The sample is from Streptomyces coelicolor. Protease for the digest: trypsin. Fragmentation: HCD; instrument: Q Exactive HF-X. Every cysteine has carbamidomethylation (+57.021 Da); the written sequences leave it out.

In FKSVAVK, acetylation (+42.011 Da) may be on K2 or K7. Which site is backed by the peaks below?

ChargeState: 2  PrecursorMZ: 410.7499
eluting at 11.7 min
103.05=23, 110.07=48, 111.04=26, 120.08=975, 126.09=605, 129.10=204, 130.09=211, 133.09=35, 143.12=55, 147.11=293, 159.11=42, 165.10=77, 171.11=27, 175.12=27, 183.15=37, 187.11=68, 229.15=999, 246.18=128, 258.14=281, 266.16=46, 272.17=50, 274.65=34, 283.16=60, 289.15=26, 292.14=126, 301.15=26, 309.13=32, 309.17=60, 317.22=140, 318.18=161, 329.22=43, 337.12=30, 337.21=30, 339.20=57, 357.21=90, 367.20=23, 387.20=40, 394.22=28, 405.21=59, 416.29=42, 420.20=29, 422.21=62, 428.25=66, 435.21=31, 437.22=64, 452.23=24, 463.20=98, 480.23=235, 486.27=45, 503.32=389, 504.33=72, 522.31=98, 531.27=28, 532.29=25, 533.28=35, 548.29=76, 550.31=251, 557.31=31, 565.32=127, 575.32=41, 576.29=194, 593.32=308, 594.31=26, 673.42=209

The site is K2, that is, FK[+42.0106]SVAVK. Agreement with y1 at 147.11, b2 at 318.18 and y5 at 503.32 is found for K2 but not for K7.

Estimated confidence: 99%
Annotated peaks:
  229.15 y2-NH3
  120.08 imm F
  126.09 imm K(ac)-NH3
  503.32 y5
  147.11 y1
  258.14 int(K[+42.0106]S)
  130.09 y1-NH3
  673.42 y6
  129.10 y1-H2O
  318.18 b2
  317.22 y3
  246.18 y2
  357.21 int(K[+42.0106]SV)
  187.11 int(SV)
  428.25 int(K[+42.0106]SVA)
  405.21 b3
  339.20 int(K[+42.0106]SV-H2O)
  143.12 imm K(ac)
  486.27 b4-H2O
  416.29 y4
  159.11 int(SV-CO)
  575.32 b5
  387.20 b3-H2O
  557.31 b5-H2O
  337.21 y6²⁺
  171.11 int(VA)
  301.15 b2-NH3